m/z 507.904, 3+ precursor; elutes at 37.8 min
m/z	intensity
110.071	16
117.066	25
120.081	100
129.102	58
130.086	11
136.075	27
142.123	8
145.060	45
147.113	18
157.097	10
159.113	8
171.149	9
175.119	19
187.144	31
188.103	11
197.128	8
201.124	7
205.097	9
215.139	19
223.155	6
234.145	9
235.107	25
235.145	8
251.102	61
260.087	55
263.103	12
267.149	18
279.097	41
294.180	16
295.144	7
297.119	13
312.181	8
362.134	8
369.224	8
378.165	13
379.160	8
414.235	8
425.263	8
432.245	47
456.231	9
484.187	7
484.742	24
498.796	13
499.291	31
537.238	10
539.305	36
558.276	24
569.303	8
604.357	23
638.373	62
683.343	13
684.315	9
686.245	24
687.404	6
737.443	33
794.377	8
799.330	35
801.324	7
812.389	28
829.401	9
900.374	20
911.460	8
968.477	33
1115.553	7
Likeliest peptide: SGDFFGVENHPTSK - 99%
Molecular formula: C67H96N18O23; Calculated mass: 1520.6896 Da; Matched intensity: 42%; Backbone bonds with an ion: 11 of 13; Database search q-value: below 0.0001; Neutral mass: 1520.690 Da; Residues whose order the peaks leave open: S1-G2, P11-T12
Fragment ions: immonium H at 110.071, a2 at 117.066, immonium F at 120.081, y1-H2O at 129.102, y1-NH3 at 130.086, b2 at 145.060, y1 at 147.113, y2 at 234.145, b3 at 260.087, y4-H2O at 414.235, y4 at 432.245, y8++ at 456.231, y9++ at 484.742, y10++ at 558.276, y5 at 569.303, y6 at 683.343, y7-H2O at 794.377, y7 at 812.389, y8 at 911.460, y9 at 968.477, y10 at 1115.553

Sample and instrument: Organism: Maribacter sp. MAR_2009_72. The sample: strain: MAR_2009_72 (DSM 29384); material: cells; medium: HaHa_100V with 0.3 g/L casamino acids; treatment: galactose; dose: 2 g/L; time: harvest at OD600 0.25. Proteolytic enzyme: trypsin. The spectra come from Q Exactive HF, and fragmentation was by HCD.